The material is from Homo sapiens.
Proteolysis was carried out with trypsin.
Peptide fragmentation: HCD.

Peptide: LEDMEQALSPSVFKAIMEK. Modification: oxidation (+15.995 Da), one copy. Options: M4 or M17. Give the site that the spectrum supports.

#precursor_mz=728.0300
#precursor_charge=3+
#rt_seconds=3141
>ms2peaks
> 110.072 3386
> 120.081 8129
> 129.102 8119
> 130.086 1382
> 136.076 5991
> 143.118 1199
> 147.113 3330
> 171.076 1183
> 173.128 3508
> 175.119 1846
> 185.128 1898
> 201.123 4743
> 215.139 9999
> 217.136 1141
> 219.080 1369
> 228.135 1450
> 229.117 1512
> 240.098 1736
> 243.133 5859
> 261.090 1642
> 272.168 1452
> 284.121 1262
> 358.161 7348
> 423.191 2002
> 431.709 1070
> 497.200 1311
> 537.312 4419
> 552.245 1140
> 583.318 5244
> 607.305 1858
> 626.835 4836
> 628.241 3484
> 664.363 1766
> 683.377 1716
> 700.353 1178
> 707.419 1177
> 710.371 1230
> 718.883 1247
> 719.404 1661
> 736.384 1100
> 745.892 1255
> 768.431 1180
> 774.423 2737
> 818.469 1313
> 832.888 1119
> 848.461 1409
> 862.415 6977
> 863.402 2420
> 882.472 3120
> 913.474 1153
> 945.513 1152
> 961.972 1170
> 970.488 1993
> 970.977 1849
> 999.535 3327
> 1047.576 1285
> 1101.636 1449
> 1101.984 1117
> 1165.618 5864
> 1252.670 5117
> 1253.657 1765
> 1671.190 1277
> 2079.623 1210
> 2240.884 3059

Looking at y10++ at 583.318, y10 at 1165.618 and y11 at 1252.670, the match is with M17, not with M4. It is on M17, making the peptide LEDMEQALSPSVFKAIM[+15.9949]EK.

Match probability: 99%
Fragment matches: immonium F (120.081), y1-H2O (129.102), y1-NH3 (130.086), y1 (147.113), internal LS-CO (173.128), internal AL (185.128), internal LS (201.123), a2 (215.139), b2 (243.133), internal ME (261.090), b3 (358.161), y3 (423.191), y10++ (583.318), y5 (607.305), y11++ (626.835), y12++ (683.377), y13-NH3++ (710.371), y13++ (718.883), y14-NH3++ (774.423), y7 (882.472), y17-NH3++ (961.972), y17++ (970.488), y10-CH4SO (1101.636), y10 (1165.618), y11 (1252.670)